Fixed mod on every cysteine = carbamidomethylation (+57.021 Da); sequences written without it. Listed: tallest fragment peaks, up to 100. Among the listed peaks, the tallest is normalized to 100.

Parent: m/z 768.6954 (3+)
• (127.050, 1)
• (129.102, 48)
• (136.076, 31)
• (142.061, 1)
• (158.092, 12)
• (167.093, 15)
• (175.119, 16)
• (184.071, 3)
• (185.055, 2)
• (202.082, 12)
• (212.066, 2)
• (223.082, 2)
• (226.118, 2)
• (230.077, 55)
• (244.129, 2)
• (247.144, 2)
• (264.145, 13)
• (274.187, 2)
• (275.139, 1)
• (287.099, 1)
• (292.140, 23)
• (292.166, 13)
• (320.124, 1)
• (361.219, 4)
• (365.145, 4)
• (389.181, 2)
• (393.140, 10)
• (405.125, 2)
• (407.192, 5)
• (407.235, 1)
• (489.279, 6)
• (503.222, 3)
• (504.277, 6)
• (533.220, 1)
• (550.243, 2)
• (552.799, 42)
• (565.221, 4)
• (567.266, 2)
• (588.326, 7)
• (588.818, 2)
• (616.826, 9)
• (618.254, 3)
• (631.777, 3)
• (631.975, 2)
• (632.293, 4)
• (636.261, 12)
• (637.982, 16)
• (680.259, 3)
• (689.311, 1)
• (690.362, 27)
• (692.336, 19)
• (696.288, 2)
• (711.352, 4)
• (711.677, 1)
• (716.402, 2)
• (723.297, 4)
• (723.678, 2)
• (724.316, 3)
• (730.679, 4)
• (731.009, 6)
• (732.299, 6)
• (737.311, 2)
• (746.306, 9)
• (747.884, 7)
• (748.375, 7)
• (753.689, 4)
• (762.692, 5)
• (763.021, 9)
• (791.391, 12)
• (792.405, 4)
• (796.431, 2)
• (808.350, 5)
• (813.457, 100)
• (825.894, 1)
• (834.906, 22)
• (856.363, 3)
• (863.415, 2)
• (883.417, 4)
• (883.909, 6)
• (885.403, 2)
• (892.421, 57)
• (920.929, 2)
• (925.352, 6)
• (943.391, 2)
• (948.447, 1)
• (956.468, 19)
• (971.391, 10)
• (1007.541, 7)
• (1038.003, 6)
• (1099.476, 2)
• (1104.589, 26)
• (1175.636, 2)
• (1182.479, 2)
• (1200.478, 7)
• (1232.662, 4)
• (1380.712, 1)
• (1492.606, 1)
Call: no confident match
Measured neutral mass: 2303.064 Da

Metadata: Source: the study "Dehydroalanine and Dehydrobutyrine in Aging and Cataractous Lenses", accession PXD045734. The sample material stems from Homo sapiens. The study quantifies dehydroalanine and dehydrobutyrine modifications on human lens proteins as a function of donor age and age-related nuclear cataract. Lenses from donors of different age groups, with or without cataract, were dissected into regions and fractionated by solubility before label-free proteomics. Recorded for this sample: material: lens fiber cells; extract: urea-insoluble fraction; lens region: cortex. The peptides result from digestion with trypsin. The measurements used Q Exactive as the mass spectrometer and HCD for fragmentation.